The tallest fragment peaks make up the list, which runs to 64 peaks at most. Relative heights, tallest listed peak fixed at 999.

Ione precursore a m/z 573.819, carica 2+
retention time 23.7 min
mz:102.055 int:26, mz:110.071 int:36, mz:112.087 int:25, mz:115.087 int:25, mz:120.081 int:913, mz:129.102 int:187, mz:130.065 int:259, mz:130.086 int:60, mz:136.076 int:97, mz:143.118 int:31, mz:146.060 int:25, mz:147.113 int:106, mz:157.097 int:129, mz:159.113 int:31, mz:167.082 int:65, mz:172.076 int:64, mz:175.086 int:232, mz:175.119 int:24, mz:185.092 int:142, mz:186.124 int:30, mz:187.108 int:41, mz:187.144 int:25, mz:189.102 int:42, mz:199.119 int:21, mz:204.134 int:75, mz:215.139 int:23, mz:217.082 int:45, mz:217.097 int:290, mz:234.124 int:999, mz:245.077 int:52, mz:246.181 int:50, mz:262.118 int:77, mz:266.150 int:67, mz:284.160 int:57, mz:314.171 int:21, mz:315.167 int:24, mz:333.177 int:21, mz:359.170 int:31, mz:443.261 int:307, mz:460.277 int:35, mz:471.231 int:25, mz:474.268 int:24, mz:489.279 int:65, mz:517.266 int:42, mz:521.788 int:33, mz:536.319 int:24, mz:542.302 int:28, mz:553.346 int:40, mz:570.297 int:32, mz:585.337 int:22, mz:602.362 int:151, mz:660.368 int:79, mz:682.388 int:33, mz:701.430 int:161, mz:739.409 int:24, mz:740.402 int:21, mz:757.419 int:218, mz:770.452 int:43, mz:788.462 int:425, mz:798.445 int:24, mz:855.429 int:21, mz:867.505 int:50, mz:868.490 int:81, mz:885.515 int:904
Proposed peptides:
#1 NFPSVLREGK (99%)
Formula: C51H83N15O15
Bonds covered: 8 of 9
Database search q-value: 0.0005
Protein: Ig mu chain C region (IGHM, A0A3Q2H908)
Marked peaks:
m/z 147.113: y1
m/z 204.134: y2
m/z 333.177: y3
m/z 489.279: y4
m/z 602.362: y5
m/z 701.430: y6
m/z 788.462: y7
m/z 885.515: y8
m/z 443.261: y8^2+
m/z 262.118: b2
m/z 359.170: b3
m/z 129.102: y1-18
m/z 130.086: y1-17
m/z 186.124: y2-18
m/z 187.108: y2-17
m/z 315.167: y3-18
m/z 585.337: y5-17
m/z 770.452: y7-18
m/z 867.505: y8-18
m/z 868.490: y8-17
m/z 234.124: a2
m/z 157.097: int. PS-28
m/z 167.082: int. PS-18
m/z 185.092: int. PS
m/z 266.150: int. PSV-18
m/z 284.160: int. PSV
m/z 553.346: int. PSVLR
m/z 682.388: int. PSVLRE
m/z 102.055: imm E
m/z 112.087: imm R-17
m/z 120.081: imm F

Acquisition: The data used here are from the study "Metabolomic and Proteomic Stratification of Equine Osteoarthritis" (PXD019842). Species: Equus caballus. Recorded for this sample: material: synovial fluid; extract: ProteoMiner depleted. Protein digestion was performed with trypsin. The spectra were recorded on Q Exactive.